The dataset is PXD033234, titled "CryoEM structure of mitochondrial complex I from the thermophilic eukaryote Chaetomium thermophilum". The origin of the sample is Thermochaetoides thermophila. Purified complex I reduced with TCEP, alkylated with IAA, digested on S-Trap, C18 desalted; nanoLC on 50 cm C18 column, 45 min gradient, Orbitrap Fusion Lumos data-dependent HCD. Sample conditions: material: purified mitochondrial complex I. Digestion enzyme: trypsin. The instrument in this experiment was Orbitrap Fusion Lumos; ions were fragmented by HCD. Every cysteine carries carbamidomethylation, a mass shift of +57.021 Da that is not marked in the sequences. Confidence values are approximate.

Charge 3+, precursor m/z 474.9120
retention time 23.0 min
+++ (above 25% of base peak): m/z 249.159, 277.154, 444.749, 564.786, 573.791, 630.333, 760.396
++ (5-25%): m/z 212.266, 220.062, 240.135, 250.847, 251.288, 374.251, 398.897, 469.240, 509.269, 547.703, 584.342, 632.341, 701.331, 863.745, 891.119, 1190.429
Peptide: YLEEKGAEEAKR
Confidence in the match: 0.99
Precursor error: -0.6 ppm; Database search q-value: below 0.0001; Residues the ladder does not order: G6-A7, A10-R12
Annotated peaks: 249.159 a(2) | 277.154 b(2) | 374.251 y(3) | 444.749 y(8)++ | 469.240 p-NH3+++ | 509.269 y(9)++ | 564.786 y(10)-H2O++ | 573.791 y(10)++ | 630.333 y(11)++ | 632.341 y(5) | 760.396 y(7)